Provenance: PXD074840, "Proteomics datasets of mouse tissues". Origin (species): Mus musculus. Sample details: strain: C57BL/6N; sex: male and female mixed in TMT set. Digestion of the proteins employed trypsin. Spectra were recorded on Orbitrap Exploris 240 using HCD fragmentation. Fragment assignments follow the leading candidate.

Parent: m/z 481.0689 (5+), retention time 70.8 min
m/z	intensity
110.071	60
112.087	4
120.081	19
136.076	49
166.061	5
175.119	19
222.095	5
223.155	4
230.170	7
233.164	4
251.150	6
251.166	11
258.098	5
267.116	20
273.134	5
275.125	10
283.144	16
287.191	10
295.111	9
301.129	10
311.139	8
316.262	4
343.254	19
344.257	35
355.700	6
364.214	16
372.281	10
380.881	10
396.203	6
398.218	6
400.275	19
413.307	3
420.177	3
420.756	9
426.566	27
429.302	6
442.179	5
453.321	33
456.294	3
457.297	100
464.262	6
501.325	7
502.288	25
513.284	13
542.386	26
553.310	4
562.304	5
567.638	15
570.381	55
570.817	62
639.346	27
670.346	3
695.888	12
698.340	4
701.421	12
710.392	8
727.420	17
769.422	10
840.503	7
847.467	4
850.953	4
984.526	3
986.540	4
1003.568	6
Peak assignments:
y1 175.119
y4 501.325
y4²⁺ 251.166
y6 727.420
y6²⁺ 364.214
y7 840.503
y7²⁺ 420.756
y8 1003.568
y8²⁺ 502.288
y9²⁺ 570.817
y9³⁺ 380.881
y10²⁺ 639.346
y10³⁺ 426.566
y11²⁺ 695.888
y11³⁺ 464.262
y12²⁺ 769.422
y12³⁺ 513.284
y13²⁺ 850.953
y13³⁺ 567.638
b1 287.191
b2 400.275
b3 457.297
b4 570.381
b5 701.421
y6-NH3 710.392
y6-NH3²⁺ 355.700
y8-NH3 986.540
y9-NH3²⁺ 562.304
a2 372.281
a3 429.302
a4 542.386
int(IH-CO) 223.155
int(IH) 251.150
int(MY-CO) 267.116
int(HY-CO) 273.134
int(HH) 275.125
int(YF-CO) 283.144
int(MY) 295.111
int(HY) 301.129
int(YF) 311.139
int(FIH) 398.218
int(MYF) 442.179
int(PEGLR) 553.310
imm. H 110.071
imm. R-NH3 112.087
imm. F 120.081
imm. Y 136.076
tag ion 230.170
Putative IDs:
- (+229.16)-GLGLMYFIHHYLPEGLRR [secure, 99%]
PTMs: a TMT 6/10/11-plex tag on the N-terminus | Bonds covered: 14 of 17 | Stretches of unproven order: P13-E14, G15-R17